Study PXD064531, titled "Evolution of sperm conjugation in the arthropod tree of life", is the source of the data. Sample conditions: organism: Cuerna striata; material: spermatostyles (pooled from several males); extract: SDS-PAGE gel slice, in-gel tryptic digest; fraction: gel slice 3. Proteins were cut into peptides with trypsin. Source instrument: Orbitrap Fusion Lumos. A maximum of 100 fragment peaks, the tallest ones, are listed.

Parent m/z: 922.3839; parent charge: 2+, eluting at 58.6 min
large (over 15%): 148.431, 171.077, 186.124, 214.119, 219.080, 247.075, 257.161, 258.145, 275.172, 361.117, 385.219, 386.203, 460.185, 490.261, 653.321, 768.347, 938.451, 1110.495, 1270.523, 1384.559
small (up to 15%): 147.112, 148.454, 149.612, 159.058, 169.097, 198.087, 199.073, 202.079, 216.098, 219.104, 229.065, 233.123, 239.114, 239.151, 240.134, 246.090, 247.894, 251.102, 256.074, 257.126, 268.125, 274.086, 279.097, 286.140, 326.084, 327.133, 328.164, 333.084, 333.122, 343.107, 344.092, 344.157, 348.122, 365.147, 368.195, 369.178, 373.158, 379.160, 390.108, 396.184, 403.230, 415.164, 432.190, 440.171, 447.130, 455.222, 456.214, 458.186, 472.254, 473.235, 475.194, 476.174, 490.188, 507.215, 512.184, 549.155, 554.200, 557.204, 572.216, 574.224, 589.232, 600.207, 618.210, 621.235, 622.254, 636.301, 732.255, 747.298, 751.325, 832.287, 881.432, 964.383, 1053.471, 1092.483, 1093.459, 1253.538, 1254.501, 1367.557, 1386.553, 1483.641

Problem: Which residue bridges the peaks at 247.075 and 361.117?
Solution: The gap is 114.042, which matches asparagine (N), residue mass 114.043.

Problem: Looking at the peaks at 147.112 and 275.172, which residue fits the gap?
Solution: Peak-to-peak difference 128.060; matches glutamine (Q), residue mass 128.059.

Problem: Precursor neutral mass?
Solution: Multiplying (m/z − 1.00728) by 2 gives a neutral mass of 1842.753 Da.

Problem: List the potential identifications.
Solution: DMNVNC(cam)GDGIDYSQQK, high, 99%

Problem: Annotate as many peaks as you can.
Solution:
147.112	y1
275.172	y2
403.230	y3
490.261	y4
653.321	y5
768.347	y6
881.432	y7
938.451	y8
1053.471	y9
1110.495	y10
1270.523	y11
1384.559	y12
1483.641	y13
247.075	b2
361.117	b3
460.185	b4
574.224	b5
257.161	y2-H2O
258.145	y2-NH3
385.219	y3-H2O
386.203	y3-NH3
472.254	y4-H2O
473.235	y4-NH3
636.301	y5-NH3
751.325	y6-NH3
1092.483	y10-H2O
1093.459	y10-NH3
1367.557	y12-NH3
229.065	b2-H2O
343.107	b3-H2O
344.092	b3-NH3
557.204	b5-NH3
219.080	a2
333.122	a3
432.190	a4
186.124	internal-NV-CO
198.087	internal-SQ-H2O
214.119	internal-NV
216.098	internal-SQ
246.090	internal-MN
251.102	internal-YS
279.097	internal-DY
286.140	internal-DGI
333.084	internal-C(cam)GD
344.157	internal-SQQ
379.160	internal-YSQ
390.108	internal-C(cam)GDG
447.130	internal-NC(cam)GD
507.215	internal-YSQQ

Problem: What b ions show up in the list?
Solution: b2, b3, b4 and b5.

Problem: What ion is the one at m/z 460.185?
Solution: The signal at m/z 460.185 is annotated b4: the first 4 residues (DMNV), charge 1+.